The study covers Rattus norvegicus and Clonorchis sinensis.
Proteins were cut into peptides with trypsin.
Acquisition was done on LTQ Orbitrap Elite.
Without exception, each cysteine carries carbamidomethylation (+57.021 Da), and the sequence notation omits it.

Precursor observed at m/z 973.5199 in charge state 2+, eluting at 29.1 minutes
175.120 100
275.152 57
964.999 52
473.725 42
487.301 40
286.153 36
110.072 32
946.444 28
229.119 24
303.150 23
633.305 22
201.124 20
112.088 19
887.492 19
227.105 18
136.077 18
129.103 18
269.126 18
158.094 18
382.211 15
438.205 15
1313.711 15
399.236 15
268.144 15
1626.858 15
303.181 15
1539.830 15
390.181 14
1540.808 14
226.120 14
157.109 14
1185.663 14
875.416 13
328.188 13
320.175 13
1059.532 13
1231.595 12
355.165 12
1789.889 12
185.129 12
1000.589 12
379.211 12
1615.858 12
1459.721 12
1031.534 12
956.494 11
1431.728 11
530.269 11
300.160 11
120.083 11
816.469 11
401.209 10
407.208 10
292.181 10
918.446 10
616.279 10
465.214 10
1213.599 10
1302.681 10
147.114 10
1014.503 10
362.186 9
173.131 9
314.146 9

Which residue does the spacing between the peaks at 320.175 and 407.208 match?
Between the peaks lies a gap of 87.033, matching serine (S), for which the residue mass is 87.032.

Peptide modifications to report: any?
No, there is none to report.

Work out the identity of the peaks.
112.09 Imm-R-NH3; 136.08 Imm-Y; 157.11 y1-H2O; 158.09 y1-NH3; 173.13 TV-CO internal; 175.12 y1; 185.13 AI internal; 201.12 TV internal; 227.11 PE internal; 229.12 VE internal; 286.15 y2-NH3; 292.18 a2; 300.16 VEA internal; 303.15 b2-NH3; 303.18 y2; 314.15 QNA internal; 320.18 b2; 355.17 PEQ internal; 379.21 a3; 390.18 b3-NH3; 399.24 y3-NH3; 401.21 ATVE internal; 407.21 b3; 465.21 b8-NH3^2+; 473.73 b8^2+; 487.30 y4; 530.27 b9^2+; 616.28 b5-NH3; 633.31 b5; 816.47 y7; 875.42 b7; 887.49 y8; 918.45 a8; 946.44 b8; 965.00 precursor-NH3^2+; 1000.59 y9; 1031.53 a9; 1059.53 b9; 1185.66 y11; 1213.60 b11-H2O; 1231.60 b11; 1313.71 y12; 1431.73 a13; 1459.72 b13; 1539.83 y14; 1626.86 y15; 1789.89 y16

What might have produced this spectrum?
RYSPEQNAIATVEALQR
How sure: high
Next best: none in contention

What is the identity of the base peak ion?
m/z 175.120 corresponds to y1, i.e. the last residue (R), charge 1+.

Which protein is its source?
Fructose-bisphosphate aldolase (CLF_111921, G7YM44, Clonorchis sinensis), residues 753 to 769; it is shared, with other genes numbering 1.